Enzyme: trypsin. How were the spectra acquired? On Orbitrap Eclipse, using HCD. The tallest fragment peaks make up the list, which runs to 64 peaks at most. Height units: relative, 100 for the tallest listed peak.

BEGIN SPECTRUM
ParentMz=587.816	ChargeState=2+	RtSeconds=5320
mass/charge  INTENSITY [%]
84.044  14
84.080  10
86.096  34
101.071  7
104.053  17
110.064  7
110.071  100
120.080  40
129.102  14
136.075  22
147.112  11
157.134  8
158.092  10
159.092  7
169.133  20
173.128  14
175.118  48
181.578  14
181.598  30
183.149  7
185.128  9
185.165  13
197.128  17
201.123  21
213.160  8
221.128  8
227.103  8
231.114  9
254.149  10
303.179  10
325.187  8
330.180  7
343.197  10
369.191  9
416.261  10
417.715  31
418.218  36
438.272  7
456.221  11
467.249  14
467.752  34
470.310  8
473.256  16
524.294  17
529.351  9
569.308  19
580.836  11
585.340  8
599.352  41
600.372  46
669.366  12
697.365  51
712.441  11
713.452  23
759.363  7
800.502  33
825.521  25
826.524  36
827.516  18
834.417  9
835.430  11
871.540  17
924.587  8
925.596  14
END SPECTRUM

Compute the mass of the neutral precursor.
With 1.00728 as the proton mass, (m/z − 1.00728) × 2 = 1173.617 Da.

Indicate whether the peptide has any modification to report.
No modification to report.

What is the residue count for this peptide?
11 residues.

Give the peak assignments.
y1 +R = 175.12; y2 +Q = 303.18; y3 +L = 416.26; y4 +L = 529.35; y5 +A = 600.37; y7 +SL = 800.50; y8 +A = 871.54; b8 = 759.36; y1-NH3 = 158.09; internal ASLA = 343.20; imm(Q-NH3) = 84.04; imm(L/I) = 86.10; imm(Q) = 101.07; imm(M) = 104.05

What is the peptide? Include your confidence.
GDMASLALLQR (very high, 99%)